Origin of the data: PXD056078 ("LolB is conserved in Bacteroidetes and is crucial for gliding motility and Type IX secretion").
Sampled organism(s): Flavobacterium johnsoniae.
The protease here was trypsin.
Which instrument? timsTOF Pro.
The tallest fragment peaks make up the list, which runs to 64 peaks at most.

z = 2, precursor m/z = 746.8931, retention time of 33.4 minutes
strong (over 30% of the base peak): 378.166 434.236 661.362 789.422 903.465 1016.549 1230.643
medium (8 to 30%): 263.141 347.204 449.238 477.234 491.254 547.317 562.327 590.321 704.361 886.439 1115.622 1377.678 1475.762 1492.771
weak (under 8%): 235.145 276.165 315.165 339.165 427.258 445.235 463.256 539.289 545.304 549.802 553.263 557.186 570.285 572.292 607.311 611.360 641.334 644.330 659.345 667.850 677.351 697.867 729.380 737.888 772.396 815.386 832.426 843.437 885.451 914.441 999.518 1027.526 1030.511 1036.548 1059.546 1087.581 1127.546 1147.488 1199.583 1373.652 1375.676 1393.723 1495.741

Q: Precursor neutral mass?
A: The expression (m/z − 1.00728) × 2 evaluates to 1491.772 Da.

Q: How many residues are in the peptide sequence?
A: 13 residues.

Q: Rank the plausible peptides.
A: VYDVLNQNLSATR
Posterior probability: 99%
Alternative assignments: none in contention

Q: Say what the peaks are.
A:
235.145 a2
263.141 b2
276.165 y2
315.165 int(NLS)
347.204 y3
378.166 b3
434.236 y4
449.238 a4
477.234 b4
491.254 int(YDVL)
547.317 y5
549.802 y10-17^2+
562.327 a5
590.321 b5
607.311 y11-17^2+
644.330 y6-17
661.362 y6
704.361 b6
737.888 precursor-18^2+
772.396 y7-17
789.422 y7
815.386 b7-17
832.426 b7
885.451 y8-18
886.439 y8-17
903.465 y8
999.518 y9-17
1016.549 y9
1059.546 b9
1115.622 y10
1230.643 y11
1492.771 precursor